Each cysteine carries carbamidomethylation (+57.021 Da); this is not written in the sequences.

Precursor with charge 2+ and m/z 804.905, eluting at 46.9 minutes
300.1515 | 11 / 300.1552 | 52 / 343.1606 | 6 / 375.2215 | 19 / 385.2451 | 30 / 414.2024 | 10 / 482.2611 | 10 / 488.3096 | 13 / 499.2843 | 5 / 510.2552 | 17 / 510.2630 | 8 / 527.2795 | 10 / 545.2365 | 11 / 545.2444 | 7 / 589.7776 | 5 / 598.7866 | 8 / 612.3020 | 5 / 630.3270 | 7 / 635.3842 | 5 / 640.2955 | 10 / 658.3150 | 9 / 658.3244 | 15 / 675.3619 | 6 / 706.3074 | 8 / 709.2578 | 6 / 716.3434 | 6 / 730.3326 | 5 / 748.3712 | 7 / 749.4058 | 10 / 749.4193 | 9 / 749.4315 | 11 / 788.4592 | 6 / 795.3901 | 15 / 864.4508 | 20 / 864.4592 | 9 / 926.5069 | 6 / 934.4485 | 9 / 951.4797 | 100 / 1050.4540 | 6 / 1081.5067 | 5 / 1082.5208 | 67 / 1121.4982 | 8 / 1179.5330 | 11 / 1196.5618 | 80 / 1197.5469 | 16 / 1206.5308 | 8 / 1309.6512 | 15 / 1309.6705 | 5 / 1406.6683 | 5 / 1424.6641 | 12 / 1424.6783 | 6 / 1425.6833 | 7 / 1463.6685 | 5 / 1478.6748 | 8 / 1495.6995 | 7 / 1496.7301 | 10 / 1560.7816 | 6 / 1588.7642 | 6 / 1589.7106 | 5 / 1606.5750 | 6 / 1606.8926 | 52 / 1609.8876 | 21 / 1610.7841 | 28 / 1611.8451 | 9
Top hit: IADINMSDNFIEVK
Confidence: very strong
Next best: none
Mods: none
Elemental formula: C70H113N17O24S
Calculated mass: 1607.7865 Da
Cleavages seen: 11 of 13
Neutral mass: 1607.795 Da
Stretches of unproven order: E12-K14
Ion assignments:
* 300.1552 = b3
* 343.1606 = int DIN
* 375.2215 = y3
* 414.2024 = int ADIN
* 488.3096 = y4
* 510.2552 = b5-NH3
* 527.2795 = b5
* 589.7776 = y10-H2O^2
* 598.7866 = y10^2
* 630.3270 = a6
* 635.3842 = y5
* 658.3244 = b6
* 748.3712 = y13^2
* 749.4193 = y6
* 864.4508 = y7
* 934.4485 = y8-NH3
* 951.4797 = y8
* 1082.5208 = y9
* 1121.4982 = b10
* 1179.5330 = y10-NH3
* 1196.5618 = y10
* 1309.6512 = y11
* 1406.6683 = y12-H2O
* 1424.6783 = y12
* 1425.6833 = y12 M+1
* 1478.6748 = y13-NH3
* 1495.6995 = y13

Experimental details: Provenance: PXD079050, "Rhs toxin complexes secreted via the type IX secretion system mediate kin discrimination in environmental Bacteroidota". Material from Chryseobacterium nematophagum was analysed. The sample: material: culture supernatant (secreted proteins); time: overnight culture; extract: TCA precipitation. Cleavage enzyme: trypsin. The instrument was timsTOF HT.